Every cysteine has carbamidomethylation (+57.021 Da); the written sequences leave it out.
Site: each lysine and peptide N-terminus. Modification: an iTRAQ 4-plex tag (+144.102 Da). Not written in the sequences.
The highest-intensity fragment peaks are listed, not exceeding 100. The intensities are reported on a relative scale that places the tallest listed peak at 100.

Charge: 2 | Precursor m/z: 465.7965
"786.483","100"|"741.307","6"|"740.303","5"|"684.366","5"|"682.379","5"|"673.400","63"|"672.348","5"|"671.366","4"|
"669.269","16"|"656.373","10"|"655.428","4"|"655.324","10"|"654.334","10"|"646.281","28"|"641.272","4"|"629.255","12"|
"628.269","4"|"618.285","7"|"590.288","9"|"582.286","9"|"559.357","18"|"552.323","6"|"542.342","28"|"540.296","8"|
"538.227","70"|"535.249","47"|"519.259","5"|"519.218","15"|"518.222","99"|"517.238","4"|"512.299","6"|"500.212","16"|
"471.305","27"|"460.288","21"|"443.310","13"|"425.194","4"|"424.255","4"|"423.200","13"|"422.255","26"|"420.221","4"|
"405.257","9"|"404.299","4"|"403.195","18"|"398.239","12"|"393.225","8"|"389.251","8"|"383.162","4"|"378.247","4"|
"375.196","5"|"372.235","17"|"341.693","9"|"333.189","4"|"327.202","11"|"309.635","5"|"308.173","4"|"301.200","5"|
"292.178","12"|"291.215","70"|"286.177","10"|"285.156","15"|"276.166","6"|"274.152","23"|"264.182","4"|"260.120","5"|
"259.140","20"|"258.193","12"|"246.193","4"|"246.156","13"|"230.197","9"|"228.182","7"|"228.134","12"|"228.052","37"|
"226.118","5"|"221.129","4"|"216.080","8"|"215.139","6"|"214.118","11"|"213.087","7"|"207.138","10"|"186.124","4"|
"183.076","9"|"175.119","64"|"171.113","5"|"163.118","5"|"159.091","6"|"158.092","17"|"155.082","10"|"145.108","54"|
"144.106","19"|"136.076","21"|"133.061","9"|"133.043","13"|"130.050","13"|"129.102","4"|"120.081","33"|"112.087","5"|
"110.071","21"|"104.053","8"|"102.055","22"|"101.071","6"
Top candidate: LNVALTR [very strong, 99%]
Theoretical neutral mass: 929.5780 Da | Matched intensity: 28% | Bond coverage: 6 of 6 | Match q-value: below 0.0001 | Measured neutral mass: 929.578 Da
Interpreted peaks: 175.119 [y1]; 276.166 [y2]; 389.251 [y3]; 460.288 [y4]; 559.357 [y5]; 673.400 [y6]; 258.193 [b1]; 372.235 [b2]; 471.305 [b3]; 542.342 [b4]; 655.428 [b5]; 158.092 [y1-NH3]; 259.140 [y2-NH3]; 656.373 [y6-NH3]; 230.197 [a1]; 443.310 [a3]; 285.156 [internal-NVA]; 286.177 [internal-ALT]; 398.239 [internal-NVAL]; 112.087 [immonium R-NH3]; 145.108 [intact tag]

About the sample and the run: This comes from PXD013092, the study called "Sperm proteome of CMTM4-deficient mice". Sample from Mus musculus. Recorded for this sample: material: sperm; itraq mix: Cmtm4 knockout and wild type. Proteins were proteolysed with trypsin. The instrument used was Q Exactive.